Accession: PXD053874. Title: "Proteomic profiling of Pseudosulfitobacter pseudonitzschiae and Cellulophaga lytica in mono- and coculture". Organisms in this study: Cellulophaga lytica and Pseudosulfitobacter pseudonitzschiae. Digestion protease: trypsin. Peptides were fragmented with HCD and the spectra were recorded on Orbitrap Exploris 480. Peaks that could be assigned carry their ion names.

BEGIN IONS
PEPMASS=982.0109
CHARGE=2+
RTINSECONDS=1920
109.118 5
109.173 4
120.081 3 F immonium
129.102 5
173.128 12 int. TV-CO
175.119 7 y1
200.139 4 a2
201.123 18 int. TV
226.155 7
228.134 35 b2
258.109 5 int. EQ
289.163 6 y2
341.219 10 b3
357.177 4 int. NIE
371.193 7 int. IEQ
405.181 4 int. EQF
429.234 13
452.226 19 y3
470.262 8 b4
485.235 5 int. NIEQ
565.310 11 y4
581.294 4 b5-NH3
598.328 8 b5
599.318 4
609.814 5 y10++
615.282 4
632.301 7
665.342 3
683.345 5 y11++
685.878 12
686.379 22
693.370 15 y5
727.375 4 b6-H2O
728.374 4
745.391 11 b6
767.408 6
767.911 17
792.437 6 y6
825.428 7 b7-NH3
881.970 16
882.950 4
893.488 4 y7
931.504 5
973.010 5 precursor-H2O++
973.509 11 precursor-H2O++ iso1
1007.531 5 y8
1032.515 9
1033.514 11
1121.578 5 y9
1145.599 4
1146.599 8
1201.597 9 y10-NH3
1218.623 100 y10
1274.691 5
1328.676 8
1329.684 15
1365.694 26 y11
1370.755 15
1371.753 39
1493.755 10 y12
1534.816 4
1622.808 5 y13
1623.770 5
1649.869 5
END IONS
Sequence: INIEQFPNNTVQIYNR [99%]
Elemental formula: C87H135N25O27 | Calculated mass: 1961.9959 Da | Matched intensity: 60% | Backbone bonds with an ion: 14 of 15 | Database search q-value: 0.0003 | Neutral mass: 1962.007 Da | Peptide ends: one end was not made by the enzyme | Stretches of unproven order: I1-N2